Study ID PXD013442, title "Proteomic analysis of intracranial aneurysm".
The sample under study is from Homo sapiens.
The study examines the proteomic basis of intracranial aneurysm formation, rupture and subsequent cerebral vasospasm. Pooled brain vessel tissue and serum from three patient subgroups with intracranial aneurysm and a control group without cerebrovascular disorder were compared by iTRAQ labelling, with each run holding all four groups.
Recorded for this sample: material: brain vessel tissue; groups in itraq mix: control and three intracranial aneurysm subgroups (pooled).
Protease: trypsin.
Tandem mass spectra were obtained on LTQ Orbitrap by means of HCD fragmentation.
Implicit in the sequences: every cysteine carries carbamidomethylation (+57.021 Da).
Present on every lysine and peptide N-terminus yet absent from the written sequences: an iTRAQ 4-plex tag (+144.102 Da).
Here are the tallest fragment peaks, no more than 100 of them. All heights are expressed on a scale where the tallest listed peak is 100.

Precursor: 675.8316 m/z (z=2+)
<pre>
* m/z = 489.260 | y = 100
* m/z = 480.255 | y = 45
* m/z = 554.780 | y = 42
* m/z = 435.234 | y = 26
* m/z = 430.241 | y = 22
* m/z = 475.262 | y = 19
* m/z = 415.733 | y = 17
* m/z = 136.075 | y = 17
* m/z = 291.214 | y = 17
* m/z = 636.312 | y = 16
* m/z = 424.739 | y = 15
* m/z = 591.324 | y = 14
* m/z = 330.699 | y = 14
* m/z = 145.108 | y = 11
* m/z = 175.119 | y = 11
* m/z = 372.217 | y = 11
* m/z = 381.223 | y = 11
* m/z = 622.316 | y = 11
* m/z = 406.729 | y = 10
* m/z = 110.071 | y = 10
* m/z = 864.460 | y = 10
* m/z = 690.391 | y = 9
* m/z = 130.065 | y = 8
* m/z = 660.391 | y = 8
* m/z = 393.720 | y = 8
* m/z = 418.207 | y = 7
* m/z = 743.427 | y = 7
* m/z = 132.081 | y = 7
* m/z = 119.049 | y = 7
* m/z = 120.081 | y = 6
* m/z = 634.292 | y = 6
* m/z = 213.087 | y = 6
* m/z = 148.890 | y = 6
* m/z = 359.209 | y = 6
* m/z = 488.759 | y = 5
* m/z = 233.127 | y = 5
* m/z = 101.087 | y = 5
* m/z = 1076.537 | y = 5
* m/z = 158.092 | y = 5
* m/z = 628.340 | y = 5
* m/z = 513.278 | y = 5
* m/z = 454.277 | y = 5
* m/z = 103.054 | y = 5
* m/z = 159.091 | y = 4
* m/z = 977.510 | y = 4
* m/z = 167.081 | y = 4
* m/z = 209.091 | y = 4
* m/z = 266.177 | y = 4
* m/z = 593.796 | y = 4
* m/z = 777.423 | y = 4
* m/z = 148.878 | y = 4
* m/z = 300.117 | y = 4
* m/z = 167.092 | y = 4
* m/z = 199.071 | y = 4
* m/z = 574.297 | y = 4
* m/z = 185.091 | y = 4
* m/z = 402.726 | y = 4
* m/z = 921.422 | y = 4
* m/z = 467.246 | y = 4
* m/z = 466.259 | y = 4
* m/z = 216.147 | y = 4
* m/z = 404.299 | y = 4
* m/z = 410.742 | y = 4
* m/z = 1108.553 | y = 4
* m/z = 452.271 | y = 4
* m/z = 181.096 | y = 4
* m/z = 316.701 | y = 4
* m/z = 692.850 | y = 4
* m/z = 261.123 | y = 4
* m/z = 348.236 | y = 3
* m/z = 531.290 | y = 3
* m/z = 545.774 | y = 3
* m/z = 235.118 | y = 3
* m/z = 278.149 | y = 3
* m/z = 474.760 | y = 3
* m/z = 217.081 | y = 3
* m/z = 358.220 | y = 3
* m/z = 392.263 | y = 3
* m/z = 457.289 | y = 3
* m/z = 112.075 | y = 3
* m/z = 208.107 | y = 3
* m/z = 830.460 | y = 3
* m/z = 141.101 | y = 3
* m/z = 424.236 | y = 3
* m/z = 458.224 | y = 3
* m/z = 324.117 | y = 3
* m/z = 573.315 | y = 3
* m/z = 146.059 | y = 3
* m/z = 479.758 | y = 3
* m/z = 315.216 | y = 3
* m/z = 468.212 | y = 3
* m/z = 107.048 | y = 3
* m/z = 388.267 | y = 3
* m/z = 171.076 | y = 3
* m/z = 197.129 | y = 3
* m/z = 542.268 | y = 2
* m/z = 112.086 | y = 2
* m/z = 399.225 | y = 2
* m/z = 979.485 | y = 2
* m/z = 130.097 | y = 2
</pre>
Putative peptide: AVDTWSWGER - fairly high
PTMs: only the fixed ones
Molecular formula: C58[13C]3H87N16[15N]O18
Cleavages seen: 6 of 9
From protein: Galectin-3-binding protein (LGALS3BP, Q08380)
Location: 324-333
Taxon: Homo sapiens
Peak annotations:
imm. R-17 112.086
intact tag 145.108
y1-17 158.092
imm. W 159.091
y1 175.119
b1 216.147
b2 315.216
b3 430.241
b4-18 513.278
b4 531.290
y5 634.292
y7 921.422